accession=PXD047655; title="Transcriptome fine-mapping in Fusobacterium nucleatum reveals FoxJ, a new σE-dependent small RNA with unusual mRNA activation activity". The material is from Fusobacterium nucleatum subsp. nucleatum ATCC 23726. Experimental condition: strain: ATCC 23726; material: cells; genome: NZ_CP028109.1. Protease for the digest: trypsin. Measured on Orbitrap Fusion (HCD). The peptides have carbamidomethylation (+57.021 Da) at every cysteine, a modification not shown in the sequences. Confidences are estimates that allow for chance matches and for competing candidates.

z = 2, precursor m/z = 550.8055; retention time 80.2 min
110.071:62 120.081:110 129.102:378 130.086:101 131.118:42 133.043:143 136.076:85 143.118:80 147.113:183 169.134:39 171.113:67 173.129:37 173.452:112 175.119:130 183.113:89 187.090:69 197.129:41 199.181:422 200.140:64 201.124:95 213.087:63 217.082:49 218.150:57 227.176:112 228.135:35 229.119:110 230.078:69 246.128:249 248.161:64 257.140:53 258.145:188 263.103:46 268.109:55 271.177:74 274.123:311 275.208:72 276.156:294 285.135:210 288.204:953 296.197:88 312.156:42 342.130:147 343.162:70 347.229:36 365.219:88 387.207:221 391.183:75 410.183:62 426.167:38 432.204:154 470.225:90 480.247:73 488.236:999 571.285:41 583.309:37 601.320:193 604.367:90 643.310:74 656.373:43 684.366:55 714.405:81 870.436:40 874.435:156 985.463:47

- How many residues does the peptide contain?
  Length: 9 residues.

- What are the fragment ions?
  y1-H2O 129.102
y1-NH3 130.086
imm C(cam) 133.043
y1 147.113
a2 199.181
b2 227.176
y2-H2O 258.145
y2 276.156
internal-PDE 342.130
b3 387.207
y3 391.183
y4-H2O 470.225
y4 488.236
y5-H2O 583.309
y5 601.320
y6 714.405
y7 874.435

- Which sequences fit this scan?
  {"ILCIIPDEK": "99%"}

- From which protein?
  Glycosyltransferase, group 1 family protein (HMPREF0397_0702, D5RBW7), residues 37 to 45.

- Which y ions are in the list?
  y1, y2, y3, y4, y5, y6 and y7.

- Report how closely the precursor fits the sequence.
  The deviation from the calculated m/z of 550.8046 is +1.6 ppm.